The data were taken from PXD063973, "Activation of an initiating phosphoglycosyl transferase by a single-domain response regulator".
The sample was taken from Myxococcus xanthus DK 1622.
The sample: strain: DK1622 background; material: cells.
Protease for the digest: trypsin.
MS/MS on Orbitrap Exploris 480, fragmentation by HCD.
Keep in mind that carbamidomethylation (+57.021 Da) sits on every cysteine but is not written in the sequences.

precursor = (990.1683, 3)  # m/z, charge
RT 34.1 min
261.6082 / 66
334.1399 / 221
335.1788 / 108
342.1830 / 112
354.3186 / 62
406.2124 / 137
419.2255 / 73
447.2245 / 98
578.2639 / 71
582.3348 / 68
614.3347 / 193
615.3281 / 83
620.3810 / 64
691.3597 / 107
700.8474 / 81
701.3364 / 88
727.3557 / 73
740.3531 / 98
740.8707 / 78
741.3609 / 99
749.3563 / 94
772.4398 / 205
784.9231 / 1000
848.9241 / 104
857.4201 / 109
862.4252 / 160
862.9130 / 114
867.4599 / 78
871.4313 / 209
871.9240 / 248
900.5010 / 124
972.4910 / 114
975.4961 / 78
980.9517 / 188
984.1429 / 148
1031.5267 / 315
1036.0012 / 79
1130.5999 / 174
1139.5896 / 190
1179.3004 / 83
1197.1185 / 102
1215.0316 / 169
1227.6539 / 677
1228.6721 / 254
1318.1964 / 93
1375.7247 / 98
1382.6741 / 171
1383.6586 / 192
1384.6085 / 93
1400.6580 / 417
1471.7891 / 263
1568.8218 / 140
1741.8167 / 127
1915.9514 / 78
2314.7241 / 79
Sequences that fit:
1) AFDLMLHNDKNTPPFPVMQGPVIAMGK (secure)
Calculated monoisotopic mass: 2967.4809 Da
Precursor mass error: +0.7 ppm
Bonds covered: 13 of 26
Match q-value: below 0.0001
Taxon: Myxococcus xanthus
Neutral mass: 2967.483 Da
Order taken from the database: A1-D3, H7-T12, P14-F15, G20-I23, M25-K27
Fragment assignments: 334.1399: b3 | 335.1788: y3 | 342.1830: int(PPF) | 406.2124: y4 | 447.2245: b4 | 578.2639: b5 | 614.3347: y12^2 | 691.3597: b6 | 700.8474: b12^2 | 740.3531: b13-H2O^2 | 749.3563: b13^2 | 772.4398: y8 | 784.9231: y15^2 | 862.4252: b15-H2O^2 | 862.9130: b15-NH3^2 | 871.4313: b15^2 | 900.5010: y9 | 1031.5267: y10 | 1130.5999: y11 | 1139.5896: y21^2 | 1227.6539: y12 | 1318.1964: y24^2 | 1382.6741: b12-H2O | 1383.6586: b12-NH3 | 1400.6580: b12 | 1471.7891: y14 | 1568.8218: y15 | 1741.8167: b15